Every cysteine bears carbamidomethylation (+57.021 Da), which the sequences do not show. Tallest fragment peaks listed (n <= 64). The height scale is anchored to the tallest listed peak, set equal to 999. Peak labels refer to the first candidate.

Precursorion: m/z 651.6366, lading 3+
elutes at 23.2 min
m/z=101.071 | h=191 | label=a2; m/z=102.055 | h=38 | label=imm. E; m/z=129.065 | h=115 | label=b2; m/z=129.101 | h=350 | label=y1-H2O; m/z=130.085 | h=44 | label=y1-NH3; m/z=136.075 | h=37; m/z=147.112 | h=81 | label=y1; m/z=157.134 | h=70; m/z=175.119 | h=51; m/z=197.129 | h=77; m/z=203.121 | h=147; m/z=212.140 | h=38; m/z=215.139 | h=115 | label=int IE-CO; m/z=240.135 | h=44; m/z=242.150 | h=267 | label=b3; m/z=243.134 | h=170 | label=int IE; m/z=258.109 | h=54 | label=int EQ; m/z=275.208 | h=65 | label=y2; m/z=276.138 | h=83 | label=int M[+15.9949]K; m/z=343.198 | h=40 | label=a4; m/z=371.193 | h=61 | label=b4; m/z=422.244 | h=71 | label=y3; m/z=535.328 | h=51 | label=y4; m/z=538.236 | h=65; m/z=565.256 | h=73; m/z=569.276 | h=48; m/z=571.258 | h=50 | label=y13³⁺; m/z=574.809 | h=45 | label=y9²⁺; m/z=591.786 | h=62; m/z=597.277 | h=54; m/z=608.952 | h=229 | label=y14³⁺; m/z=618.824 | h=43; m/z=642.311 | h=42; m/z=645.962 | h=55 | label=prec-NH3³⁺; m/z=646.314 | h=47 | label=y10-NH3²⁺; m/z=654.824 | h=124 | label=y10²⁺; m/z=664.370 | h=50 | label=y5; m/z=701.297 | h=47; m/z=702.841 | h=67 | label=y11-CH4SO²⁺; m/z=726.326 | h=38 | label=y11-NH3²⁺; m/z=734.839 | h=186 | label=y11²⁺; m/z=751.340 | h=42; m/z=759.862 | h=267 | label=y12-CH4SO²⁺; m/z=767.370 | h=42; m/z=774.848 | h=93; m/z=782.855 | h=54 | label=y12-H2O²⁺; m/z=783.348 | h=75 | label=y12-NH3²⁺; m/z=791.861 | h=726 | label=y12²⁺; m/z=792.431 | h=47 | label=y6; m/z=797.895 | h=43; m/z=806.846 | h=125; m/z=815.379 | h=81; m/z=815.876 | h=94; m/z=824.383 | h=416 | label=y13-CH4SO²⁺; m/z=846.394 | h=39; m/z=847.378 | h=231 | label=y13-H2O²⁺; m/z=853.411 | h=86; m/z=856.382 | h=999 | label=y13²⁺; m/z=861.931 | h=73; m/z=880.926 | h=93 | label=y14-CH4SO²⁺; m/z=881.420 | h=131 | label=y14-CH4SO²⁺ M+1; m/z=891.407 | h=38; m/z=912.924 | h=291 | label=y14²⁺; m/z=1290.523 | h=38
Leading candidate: GAIENCCRAEQEIM[+15.9949]KK, 0.99
PTMs: oxidation on M14; Elemental formula: C77H133N25O28S3; Explained intensity: 78%; Cleavages seen: 12 of 15; From protein: Insulin-like growth factor 2 mRNA-binding protein 1 (IGF2BP1, Q9NZI8); Position in protein: 331-346; Organism: Homo sapiens; Observed mass: 1951.888 Da; Stretches of unproven order: G1-A2, R8-E10

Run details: Sampled organism(s): Homo sapiens. Experimental condition: strain: K562; material: nuclear fraction; extract: total protein; method: nanoLC-MS/MS Q Exactive Plus, data-dependent. Cleaved with trypsin. The technique used to fragment the peptides was HCD.